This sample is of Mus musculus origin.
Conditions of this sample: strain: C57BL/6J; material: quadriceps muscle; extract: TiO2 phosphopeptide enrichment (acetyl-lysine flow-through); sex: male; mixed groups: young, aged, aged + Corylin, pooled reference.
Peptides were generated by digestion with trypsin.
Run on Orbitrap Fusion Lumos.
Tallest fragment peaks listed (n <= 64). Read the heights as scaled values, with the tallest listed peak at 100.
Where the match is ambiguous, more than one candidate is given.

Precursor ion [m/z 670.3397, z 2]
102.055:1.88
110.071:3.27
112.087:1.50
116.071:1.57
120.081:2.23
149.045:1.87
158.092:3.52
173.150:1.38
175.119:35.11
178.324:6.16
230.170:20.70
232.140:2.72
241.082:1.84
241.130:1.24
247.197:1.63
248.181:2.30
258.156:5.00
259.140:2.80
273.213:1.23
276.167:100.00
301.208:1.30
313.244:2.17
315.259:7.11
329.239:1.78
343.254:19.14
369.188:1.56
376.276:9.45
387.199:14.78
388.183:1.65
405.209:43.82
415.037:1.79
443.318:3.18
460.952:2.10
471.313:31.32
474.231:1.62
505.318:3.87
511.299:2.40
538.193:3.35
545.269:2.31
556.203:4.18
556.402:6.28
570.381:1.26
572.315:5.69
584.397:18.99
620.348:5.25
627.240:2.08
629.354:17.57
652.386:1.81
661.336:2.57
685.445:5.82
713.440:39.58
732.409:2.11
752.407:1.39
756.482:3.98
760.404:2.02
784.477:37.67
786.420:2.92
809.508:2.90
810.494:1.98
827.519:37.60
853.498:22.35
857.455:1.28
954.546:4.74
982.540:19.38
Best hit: [TMT6plex]-LQLEAC[Trioxidation]ETR (probable)
Mods: a TMT 6/10/11-plex tag on the N-terminus and trioxidation on C6; Monoisotopic mass: 1338.6652 Da; Explained intensity: 69%; Bonds covered: 8 of 8; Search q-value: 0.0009; Protein: Plectin (Plec, Q9QXS1); Residues: 1139-1147; Protein's organism: Mus musculus
Fragment annotation:
m/z 102.055: imm(E)
m/z 112.087: imm(R-NH3)
m/z 158.092: y1-NH3+
m/z 175.119: y1+
m/z 230.170: cleaved tag
m/z 258.156: y2-H2O+
m/z 259.140: y2-NH3+
m/z 276.167: y2+
m/z 315.259: a1+
m/z 343.254: b1+
m/z 387.199: y3-H2O+
m/z 388.183: y3-NH3+
m/z 405.209: y3+
m/z 443.318: a2+
m/z 471.313: b2+
m/z 538.193: y4-H2O+
m/z 556.203: y4+
m/z 556.402: a3+
m/z 584.397: b3+
m/z 627.240: y5+
m/z 661.336: precursor-H2O++
m/z 685.445: a4+
m/z 713.440: b4+
m/z 756.482: a5+
m/z 784.477: b5+